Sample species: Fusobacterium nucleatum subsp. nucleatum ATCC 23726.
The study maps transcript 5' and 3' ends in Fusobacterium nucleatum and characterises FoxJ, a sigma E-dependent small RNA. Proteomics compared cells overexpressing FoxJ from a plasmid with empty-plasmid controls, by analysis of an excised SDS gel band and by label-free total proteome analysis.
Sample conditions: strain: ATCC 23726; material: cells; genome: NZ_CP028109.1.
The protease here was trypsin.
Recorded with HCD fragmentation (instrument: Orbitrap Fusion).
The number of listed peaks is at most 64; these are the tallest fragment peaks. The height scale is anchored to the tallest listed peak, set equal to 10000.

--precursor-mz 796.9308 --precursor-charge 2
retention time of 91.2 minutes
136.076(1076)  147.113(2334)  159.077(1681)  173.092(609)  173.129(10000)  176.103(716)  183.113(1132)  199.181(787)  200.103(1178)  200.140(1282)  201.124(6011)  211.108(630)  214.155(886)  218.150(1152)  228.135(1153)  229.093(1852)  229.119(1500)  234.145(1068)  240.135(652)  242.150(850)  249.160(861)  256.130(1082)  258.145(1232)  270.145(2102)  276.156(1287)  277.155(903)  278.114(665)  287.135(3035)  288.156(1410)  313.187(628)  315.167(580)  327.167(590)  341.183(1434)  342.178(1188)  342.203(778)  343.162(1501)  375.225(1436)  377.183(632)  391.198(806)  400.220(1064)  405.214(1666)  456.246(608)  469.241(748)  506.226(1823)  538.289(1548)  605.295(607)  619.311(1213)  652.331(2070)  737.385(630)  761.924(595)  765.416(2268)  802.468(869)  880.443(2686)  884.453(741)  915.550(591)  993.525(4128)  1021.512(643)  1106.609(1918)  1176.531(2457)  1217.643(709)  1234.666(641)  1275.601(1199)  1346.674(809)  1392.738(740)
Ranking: {"TVSAQIIDLNYVEK": "99%"}
Modified residues: none; Chemical formula: C71H117N17O24; Monoisotopic mass: 1591.8457 Da; Mass error: +0.8 ppm; Intensity explained: 73%; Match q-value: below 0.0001; Species: Fusobacterium nucleatum; Precursor neutral mass: 1591.847 Da; Order taken from the database: T1-V2
Peak assignments:
* 136.076 = imm. Y
* 147.113 = y1
* 159.077 = internal SA
* 173.129 = a2
* 183.113 = b2-18
* 200.103 = internal AQ
* 200.140 = internal LN-28
* 201.124 = b2
* 214.155 = internal QI-28
* 228.135 = internal LN
* 229.119 = internal ID
* 242.150 = internal QI
* 258.145 = y2-18
* 270.145 = b3-18
* 276.156 = y2
* 278.114 = internal NY
* 287.135 = internal SAQ
* 288.156 = b3
* 313.187 = internal AQI
* 341.183 = b4-18
* 342.203 = internal IID
* 343.162 = internal DLN
* 375.225 = y3
* 377.183 = internal NYV
* 391.198 = internal LNY
* 400.220 = internal SAQI
* 456.246 = internal IDLN
* 469.241 = b5-18
* 506.226 = internal DLNY
* 538.289 = y4
* 652.331 = y5
* 765.416 = y6
* 880.443 = y7
* 993.525 = y8
* 1106.609 = y9
* 1217.643 = y10-17
* 1234.666 = y10
* 1392.738 = y12